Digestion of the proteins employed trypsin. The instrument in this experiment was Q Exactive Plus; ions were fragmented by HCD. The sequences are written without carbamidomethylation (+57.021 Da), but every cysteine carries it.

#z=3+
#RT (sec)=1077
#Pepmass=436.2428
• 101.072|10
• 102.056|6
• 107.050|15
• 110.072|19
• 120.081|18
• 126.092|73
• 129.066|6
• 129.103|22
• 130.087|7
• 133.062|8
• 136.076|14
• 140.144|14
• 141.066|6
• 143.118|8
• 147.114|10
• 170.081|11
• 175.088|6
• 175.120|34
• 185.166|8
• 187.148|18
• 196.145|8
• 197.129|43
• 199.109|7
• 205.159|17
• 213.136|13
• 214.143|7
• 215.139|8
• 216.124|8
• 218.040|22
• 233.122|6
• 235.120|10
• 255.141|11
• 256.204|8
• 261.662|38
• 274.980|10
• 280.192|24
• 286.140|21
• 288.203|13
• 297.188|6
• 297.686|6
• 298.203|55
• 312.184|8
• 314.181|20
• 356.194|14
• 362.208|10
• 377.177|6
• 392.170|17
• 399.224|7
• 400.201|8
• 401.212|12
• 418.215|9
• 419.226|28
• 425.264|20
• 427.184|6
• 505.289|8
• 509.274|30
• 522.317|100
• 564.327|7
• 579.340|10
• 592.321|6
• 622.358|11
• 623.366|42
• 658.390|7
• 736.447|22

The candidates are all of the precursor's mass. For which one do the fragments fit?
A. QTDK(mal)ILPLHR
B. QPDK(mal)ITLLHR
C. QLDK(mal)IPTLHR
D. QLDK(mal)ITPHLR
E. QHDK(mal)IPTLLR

Choice D, QLDK(mal)ITPHLR.

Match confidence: 99%
Ion assignments:
a1	101.07
imm. H	110.07
y1	175.12
y3 2+	213.14
y4 2+	261.66
b4 2+	286.14
y2	288.20
y5 2+	312.18
y3	425.26
y4-NH3	505.29
y4	522.32
y5	623.37
y6	736.45